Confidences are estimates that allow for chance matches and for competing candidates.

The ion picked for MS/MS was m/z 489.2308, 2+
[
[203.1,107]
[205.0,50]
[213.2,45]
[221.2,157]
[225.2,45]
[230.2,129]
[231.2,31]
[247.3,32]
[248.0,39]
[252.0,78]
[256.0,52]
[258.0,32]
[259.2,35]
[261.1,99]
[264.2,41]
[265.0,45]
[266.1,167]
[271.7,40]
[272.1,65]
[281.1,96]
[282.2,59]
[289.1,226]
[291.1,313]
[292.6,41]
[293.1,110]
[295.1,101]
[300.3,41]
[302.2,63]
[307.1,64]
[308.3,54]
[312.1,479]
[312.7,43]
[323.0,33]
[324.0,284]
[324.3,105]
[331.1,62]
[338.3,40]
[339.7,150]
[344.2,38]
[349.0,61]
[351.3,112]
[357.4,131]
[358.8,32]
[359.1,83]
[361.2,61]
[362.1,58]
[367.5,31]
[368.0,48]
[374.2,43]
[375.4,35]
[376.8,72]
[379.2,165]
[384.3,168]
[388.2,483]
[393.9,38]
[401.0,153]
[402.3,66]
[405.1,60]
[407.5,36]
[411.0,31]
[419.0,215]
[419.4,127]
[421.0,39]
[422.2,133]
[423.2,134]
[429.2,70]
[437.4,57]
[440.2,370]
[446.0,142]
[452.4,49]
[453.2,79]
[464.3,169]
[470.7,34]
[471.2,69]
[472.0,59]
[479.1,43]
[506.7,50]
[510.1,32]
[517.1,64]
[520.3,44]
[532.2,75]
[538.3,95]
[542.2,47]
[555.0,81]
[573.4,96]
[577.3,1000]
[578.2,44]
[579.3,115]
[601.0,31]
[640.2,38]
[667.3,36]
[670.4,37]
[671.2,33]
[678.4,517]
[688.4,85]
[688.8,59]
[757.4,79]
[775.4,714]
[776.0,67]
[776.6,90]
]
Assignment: SDPTHQHR (99%)
Molecular formula: C39H60N16O14; Matched intensity: 46%; Bond coverage: 6 of 7; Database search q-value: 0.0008; Measured neutral mass: 976.447 Da
Annotation:
b2 203.1
a3 272.1
y4²⁺ 289.1
y2-NH3 295.1
y2 312.1
y5²⁺ 339.7
y6²⁺ 388.2
b4 401.0
y3-H2O 422.2
y3-NH3 423.2
y3 440.2
y7²⁺ 446.0
b5-H2O 520.3
b5 538.3
y4 577.3
y4 13C 578.2
y5 678.4
y6-H2O 757.4
y6 775.4

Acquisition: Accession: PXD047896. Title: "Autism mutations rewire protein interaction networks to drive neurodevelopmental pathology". Material from Homo sapiens was analysed. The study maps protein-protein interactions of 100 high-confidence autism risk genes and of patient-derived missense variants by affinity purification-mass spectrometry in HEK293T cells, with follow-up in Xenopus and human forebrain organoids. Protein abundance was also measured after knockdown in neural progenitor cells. The sample: method: Orbitrap Fusion Lumos, label-free. Protein cleavage by trypsin. The fragments were produced by HCD. Fragment tolerance: 0.5 m/z.